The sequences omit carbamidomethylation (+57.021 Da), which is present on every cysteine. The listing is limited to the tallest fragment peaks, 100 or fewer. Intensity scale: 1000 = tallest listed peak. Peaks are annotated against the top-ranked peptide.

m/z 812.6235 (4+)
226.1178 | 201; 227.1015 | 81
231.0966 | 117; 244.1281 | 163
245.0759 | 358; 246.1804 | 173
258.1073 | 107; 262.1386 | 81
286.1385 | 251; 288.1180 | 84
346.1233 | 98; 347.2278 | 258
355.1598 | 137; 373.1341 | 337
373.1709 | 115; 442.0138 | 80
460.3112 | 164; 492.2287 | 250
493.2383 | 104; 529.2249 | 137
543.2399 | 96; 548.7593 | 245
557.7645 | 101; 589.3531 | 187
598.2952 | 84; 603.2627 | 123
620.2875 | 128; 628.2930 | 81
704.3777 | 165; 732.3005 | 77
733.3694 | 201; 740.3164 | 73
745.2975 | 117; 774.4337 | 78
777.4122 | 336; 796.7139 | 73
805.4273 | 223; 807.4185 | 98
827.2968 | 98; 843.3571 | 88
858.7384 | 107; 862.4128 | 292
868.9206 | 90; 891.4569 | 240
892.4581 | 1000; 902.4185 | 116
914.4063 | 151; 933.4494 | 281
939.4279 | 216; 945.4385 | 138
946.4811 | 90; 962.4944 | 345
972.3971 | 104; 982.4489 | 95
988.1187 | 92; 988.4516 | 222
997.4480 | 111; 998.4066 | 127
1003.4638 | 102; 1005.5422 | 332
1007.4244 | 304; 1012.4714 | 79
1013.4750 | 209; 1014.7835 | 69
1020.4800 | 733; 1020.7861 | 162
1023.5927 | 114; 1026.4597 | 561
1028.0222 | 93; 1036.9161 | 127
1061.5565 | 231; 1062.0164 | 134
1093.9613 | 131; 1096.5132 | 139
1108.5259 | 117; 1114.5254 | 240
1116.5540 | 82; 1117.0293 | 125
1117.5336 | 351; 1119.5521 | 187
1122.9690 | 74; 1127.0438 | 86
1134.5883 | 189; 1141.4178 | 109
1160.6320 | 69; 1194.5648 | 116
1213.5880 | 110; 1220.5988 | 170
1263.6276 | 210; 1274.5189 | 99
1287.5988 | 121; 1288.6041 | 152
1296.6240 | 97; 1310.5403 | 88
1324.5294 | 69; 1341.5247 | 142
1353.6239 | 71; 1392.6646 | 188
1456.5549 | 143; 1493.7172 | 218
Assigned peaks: 246.1804 is y2, 347.2278 is y3, 460.3112 is y4, 589.3531 is y5, 704.3777 is y6, 805.4273 is y7, 892.4581 is y8, 1005.5422 is y9, 1134.5883 is y10, 1263.6276 is y11, 1392.6646 is y12, 1493.7172 is y13, 868.9206 is y15++, 1062.0164 is y19++, 1194.5648 is y21++, 796.7139 is y21+++, 1287.5988 is y23++, 858.7384 is y23+++, 902.4185 is y24+++, 988.1187 is y26+++, 1026.4597 is y27+++, 286.1385 is b3, 543.2399 is b5, 1117.0293 is y20-H2O++, 1117.5336 is y20-NH3++, 288.1180 is int. GET, 346.1233 is int. TDE, 373.1341 is int. DEQ, 988.4516 is y26+++ isotope
Candidate peptides:
- AVDEQMGEHQGETVDKTEEEISTDELTVK - almost certain
PTMs: none
Formula: C133H215N35O57S
Monoisotopic mass: 3246.4722 Da
Mass error: -2.2 ppm
Cleavages seen: 19 of 28
Protein: Trichohyalin-like (LOC115580185, A0A671TIU8)
Location: 677-705
Likely also present: AAETEDQPTDSQVVANPEQYIK [z=3] - 373.1709 is b4, 745.2975 is b7, 777.4122 is y6, 891.4569 is y7, 962.4944 is y8, 1061.5565 is y9, 1160.6320 is y10

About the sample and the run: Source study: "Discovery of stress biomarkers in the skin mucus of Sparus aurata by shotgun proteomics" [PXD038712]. Species: Sparus aurata. The sample: material: skin mucus; treatment: hypoxia. The proteins were cleaved with trypsin. Spectrometer: Q Exactive.